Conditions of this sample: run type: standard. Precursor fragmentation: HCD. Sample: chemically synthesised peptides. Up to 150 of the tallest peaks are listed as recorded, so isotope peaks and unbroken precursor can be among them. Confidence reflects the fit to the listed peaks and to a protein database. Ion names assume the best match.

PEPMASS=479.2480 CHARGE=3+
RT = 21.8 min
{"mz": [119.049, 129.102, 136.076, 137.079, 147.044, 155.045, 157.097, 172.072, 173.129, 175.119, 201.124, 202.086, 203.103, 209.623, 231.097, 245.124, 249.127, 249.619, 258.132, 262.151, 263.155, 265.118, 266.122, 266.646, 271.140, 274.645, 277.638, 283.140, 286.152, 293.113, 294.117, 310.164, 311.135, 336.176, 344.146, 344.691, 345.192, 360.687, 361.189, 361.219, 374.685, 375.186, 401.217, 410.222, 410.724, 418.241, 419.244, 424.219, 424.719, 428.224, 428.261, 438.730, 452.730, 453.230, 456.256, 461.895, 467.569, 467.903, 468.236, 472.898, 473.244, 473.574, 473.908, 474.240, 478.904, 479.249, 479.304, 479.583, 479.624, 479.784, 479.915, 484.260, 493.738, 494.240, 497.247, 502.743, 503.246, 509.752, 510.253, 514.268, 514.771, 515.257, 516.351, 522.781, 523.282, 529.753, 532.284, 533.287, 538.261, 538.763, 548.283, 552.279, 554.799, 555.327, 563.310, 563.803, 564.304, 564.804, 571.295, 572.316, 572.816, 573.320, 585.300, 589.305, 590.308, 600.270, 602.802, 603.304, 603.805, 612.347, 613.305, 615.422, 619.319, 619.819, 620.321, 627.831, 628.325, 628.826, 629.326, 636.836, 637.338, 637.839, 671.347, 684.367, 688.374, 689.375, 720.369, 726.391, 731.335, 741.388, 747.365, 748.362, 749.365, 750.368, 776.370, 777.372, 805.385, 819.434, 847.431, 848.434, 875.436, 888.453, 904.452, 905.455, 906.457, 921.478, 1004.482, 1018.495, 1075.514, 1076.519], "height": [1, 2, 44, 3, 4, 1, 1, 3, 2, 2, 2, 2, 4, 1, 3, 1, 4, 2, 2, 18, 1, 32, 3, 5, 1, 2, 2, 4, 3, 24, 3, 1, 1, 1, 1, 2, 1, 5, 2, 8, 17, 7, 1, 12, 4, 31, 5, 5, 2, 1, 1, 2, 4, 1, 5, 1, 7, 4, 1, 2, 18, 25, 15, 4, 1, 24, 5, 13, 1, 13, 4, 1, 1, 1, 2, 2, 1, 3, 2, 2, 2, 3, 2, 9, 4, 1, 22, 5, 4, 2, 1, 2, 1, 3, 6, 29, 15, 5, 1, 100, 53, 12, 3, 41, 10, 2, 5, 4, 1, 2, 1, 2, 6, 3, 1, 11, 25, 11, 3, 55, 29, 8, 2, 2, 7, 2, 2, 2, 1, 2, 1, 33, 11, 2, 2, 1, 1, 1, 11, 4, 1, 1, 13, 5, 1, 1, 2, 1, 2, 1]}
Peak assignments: y1 +R at 175.119 | y2 +S at 262.151 | y3 +V at 361.219 | y4 +G at 418.241 | y4++ at 209.623 | y5 +N at 532.284 | y5++ at 266.646 | y6 +G at 589.305 | y7 +V at 688.374 | y7++ at 344.691 | y9 +AE at 888.453 | y10++ +R at 522.781 | y11++ +V at 572.316 | y12++ +E at 636.836 | b2 +YE at 293.113 | b4 +VR at 548.283 | b4++ at 274.645 | b5 +A at 619.319 | b5++ at 310.164 | b6 +E at 748.362 | b6++ at 374.685 | b7 +V at 847.431 | b7++ at 424.219 | b8 +G at 904.452 | b8++ at 452.730 | b9 +N at 1018.495 | b9++ at 509.752 | b10 +G at 1075.514 | b10++ at 538.261 | y2-NH3 at 245.124 | y4-NH3 at 401.217 | y5-H2O at 514.268 | y5-NH3 at 515.257 | y5-NH3++ at 258.132 | y6-H2O at 571.295 | y6-H2O++ at 286.152 | y7-NH3 at 671.347 | y7-NH3++ at 336.176 | y11-H2O++ at 563.310 | y11-NH3++ at 563.803 | y12-H2O++ at 627.831 | y12-NH3++ at 628.325 | b6-NH3 at 731.335 | b10-NH3++ at 529.753 | a2 at 265.118 | a6 at 720.369 | a7 at 819.434 | precursor-H2O+++ at 473.244 | precursor-NH3+++ at 473.574 | precursor+++ at 479.249 | internal-VG-CO at 129.102 | internal-VG at 157.097 | internal-GN at 172.072 | internal-VGN at 271.140 | internal-EVRA at 456.256 | imm(Y) at 136.076 | imm(Y) isotope at 137.079 | y2 isotope at 263.155 | a2 isotope at 266.122 | b2 isotope at 294.117 | y7++ isotope at 345.192 | b6++ isotope at 375.186 | y4 isotope at 419.244 | b7++ isotope at 424.719 | b8++ isotope at 453.230 | precursor-NH3+++ isotope at 473.908 | precursor-NH3+++ 2nd isotope at 474.240 | precursor+++ isotope at 479.583 | precursor+++ 2nd isotope at 479.915 | b9++ isotope at 510.253 | y10++ isotope at 523.282 | y5 isotope at 533.287 | b10++ isotope at 538.763 | y11-NH3++ isotope at 564.304 | y11-NH3++ 2nd isotope at 564.804 | y11++ isotope at 572.816 | y11++ 2nd isotope at 573.320 | y6 isotope at 590.308 | b5 isotope at 620.321 | y12-NH3++ isotope at 628.826 | y12-NH3++ 2nd isotope at 629.326 | y12++ isotope at 637.338 | y12++ 2nd isotope at 637.839 | y7 isotope at 689.375 | b6 isotope at 749.365 | b6 2nd isotope at 750.368 | b7 isotope at 848.434 | b8 isotope at 905.455 | b8 2nd isotope at 906.457 | b10 isotope at 1076.519
Match: YEVRAEVGNGVSR
Probability: 99%
Alternatives: -
Chemical formula: C60H98N20O21 | Calculated monoisotopic mass: 1434.7215 Da | Precursor mass error: +0.4 ppm | Intensity explained: 86% | Order not fixed by the main ion series: none